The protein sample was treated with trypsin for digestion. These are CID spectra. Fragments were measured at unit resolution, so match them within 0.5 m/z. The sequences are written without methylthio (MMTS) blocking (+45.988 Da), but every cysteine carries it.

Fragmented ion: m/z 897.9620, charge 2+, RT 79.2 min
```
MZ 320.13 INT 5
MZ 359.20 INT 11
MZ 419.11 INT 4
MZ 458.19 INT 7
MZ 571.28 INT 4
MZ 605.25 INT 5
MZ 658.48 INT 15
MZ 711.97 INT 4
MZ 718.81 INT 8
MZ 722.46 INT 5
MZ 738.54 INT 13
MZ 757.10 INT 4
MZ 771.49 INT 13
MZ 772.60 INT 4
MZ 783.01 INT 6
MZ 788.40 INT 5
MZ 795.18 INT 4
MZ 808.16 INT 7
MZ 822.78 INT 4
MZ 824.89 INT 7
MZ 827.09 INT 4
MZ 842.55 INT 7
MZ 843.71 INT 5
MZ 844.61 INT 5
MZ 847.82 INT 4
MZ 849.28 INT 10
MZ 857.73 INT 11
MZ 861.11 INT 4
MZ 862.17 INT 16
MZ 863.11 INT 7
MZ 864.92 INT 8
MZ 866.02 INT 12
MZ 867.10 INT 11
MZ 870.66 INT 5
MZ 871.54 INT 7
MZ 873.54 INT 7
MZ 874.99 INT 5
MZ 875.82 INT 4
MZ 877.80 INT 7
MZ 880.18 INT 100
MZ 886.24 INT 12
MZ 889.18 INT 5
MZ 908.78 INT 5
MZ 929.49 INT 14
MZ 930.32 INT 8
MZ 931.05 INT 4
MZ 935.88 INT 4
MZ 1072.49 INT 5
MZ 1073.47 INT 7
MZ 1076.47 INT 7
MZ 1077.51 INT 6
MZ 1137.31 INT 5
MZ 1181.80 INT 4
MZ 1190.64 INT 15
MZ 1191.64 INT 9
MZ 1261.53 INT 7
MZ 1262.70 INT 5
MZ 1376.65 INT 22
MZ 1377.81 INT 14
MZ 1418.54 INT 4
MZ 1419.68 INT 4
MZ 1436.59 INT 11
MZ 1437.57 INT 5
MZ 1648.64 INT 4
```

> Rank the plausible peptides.
GCIVDANM(ox)SALSLVIVK [very high]

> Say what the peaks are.
359.20 y3 | 458.19 y4 | 571.28 y5 | 658.48 y6 | 771.49 y7 | 842.55 y8 | 929.49 y9 | 1076.47 y10 | 1190.64 y11 | 1376.65 y13 | 738.54 y14^2 | 320.13 b3 | 419.11 b4 | 605.25 b6 | 1137.31 b11 | 1436.59 b14 | 1648.64 b16 | 849.28 b8-NH3 | 1418.54 b14-H2O | 1419.68 b14-NH3 | 772.60 y7 isotope | 930.32 y9 isotope | 1077.51 y10 isotope | 1191.64 y11 isotope | 1377.81 y13 isotope | 1437.57 b14 isotope

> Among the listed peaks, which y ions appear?
y3, y4, y5, y6, y7, y8, y9, y10, y11, y13 and y14.

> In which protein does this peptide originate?
Small ribosomal subunit protein eS6 (rps-6, Q9NEN6, Caenorhabditis elegans), residues 99 to 115.